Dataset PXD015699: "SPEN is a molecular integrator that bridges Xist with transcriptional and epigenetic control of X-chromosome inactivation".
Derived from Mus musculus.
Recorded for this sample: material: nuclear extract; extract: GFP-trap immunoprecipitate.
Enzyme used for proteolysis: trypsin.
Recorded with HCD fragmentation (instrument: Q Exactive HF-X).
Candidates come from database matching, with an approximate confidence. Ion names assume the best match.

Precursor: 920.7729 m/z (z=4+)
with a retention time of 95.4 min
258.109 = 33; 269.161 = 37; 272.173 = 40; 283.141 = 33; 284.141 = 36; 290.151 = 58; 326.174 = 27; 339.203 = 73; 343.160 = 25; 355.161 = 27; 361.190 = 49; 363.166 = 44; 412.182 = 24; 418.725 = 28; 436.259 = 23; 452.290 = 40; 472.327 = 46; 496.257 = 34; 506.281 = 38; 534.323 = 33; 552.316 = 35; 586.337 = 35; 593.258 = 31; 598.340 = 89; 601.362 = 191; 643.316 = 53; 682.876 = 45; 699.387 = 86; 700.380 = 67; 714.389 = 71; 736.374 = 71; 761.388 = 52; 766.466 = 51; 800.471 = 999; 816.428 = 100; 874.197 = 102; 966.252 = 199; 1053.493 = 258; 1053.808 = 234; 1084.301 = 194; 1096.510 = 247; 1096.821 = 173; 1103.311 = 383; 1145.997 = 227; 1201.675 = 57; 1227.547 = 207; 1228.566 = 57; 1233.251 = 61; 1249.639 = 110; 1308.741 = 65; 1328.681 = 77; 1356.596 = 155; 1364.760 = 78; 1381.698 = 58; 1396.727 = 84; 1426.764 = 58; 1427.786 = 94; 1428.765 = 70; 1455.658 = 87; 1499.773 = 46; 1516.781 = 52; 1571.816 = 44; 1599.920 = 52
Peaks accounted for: 272.173 (y_2 +PR), 766.466 (y_7), 601.362 (y_11^2), 1599.920 (y_15), 800.471 (y_15^2), 1145.997 (y_31^3), 1516.781 (b_13), 1499.773 (b_13-17), 283.141 (int(GPQ)), 339.203 (int(PLQ)), 355.161 (int(PQE)), 412.182 (int(EGPQ)), 436.259 (int(LPPQ)), 452.290 (int(PLQL))
Suggested sequence: IMEGPQEYLLSRVPLQLIPTSLPPQIPAGLRPR [low]
Neutral mass: 3679.062 Da